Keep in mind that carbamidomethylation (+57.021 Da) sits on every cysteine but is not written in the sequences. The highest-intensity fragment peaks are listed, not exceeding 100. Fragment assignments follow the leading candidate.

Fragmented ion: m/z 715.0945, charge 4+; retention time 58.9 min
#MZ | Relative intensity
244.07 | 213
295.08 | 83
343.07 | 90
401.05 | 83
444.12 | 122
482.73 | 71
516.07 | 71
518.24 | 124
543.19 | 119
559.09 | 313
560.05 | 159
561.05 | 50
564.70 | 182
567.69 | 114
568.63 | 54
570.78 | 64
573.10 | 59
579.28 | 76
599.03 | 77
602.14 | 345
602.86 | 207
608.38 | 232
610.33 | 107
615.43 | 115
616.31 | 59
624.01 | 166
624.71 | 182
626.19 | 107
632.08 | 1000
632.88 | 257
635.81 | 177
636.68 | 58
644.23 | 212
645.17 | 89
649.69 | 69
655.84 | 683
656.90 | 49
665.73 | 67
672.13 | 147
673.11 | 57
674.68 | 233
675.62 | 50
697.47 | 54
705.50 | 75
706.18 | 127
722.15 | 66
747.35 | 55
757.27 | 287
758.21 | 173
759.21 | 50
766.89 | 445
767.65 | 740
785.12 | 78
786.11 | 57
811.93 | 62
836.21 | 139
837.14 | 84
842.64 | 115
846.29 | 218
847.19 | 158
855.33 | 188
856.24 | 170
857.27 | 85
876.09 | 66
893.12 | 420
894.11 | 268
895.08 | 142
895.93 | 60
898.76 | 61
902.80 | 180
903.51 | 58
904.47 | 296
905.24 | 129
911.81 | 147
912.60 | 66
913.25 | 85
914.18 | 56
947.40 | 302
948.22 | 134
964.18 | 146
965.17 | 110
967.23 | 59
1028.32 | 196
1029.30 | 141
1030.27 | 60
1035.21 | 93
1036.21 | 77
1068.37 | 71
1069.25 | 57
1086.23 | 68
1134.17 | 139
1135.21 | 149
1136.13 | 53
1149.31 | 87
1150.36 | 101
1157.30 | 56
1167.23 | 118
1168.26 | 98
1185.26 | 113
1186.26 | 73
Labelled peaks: 559.09 (y4) | 836.21 (y6 +NY) | 893.12 (y7 +G) | 482.73 (y8++ +A) | 665.73 (b13++) | 747.35 (b14++ +Y) | 911.81 (b17++ +ESI) | 947.40 (b18++ +A) | 632.08 (b18+++) | 655.84 (b19+++ +A) | 1150.36 (b22++ +GNY) | 855.33 (b16++ or b9-H2O) | 837.14 (y6 13C) | 894.11 (y7 13C)
Call: VGGLNHSHATQDLYESIAAGNYPEWK
Assignment confidence: very high
Mods: none; Monoisotopic mass: 2856.3467 Da; Bonds covered: 7 of 25; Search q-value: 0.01; Order not fixed by the main ion series: V1-L13, E15-I17, N21-Y22, P23-K26

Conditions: Peptides were produced with trypsin as the protease. Fragmentation by CID. Fragments were measured at unit resolution, so match them within 0.5 m/z.